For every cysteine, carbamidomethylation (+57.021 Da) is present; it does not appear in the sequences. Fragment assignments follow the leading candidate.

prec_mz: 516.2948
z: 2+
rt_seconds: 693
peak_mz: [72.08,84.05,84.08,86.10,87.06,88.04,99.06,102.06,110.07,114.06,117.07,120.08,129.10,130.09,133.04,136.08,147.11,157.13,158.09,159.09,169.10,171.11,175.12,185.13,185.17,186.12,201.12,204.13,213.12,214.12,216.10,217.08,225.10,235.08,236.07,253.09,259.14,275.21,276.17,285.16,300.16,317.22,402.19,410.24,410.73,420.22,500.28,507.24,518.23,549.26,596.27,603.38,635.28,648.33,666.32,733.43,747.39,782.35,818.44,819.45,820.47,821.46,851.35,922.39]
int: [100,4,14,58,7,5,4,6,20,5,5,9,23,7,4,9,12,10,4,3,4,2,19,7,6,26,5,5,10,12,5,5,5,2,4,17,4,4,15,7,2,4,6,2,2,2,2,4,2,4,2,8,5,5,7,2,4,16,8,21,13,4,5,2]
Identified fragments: [(147.11, "y1"), (275.21, "y2"), (603.38, "y5"), (819.45, "y7"), (410.24, "y7 2+"), (114.06, "b1"), (213.12, "b2"), (300.16, "b3"), (129.10, "y1-H2O"), (130.09, "y1-NH3"), (185.13, "a2"), (72.08, "V immonium"), (84.05, "E-H2O immonium"), (84.08, "K-NH3 immonium"), (86.10, "L/I immonium"), (102.06, "E immonium"), (410.73, "y7 2+ isotope")]
Interpretation: (+42.01)-AVSESQLKK
Confidence: 0.99
Lower-ranked matches: none found
Modified residues: acetylation on the N-terminus
Elemental formula: C44H78N12O16
Calculated mass: 1030.5659 Da
Intensity explained: 47%
Backbone bonds with an ion: 6 of 8
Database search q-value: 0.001
Taxon: Mus musculus
Precursor neutral mass: 1030.575 Da
Order taken from the database: S5-L7

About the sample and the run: Biological source: Mus musculus. Recorded for this sample: strain: GAN-KP gastric cancer cells; material: extracellular vesicles from conditioned medium. Enzyme: trypsin. These spectra were measured on Q Exactive.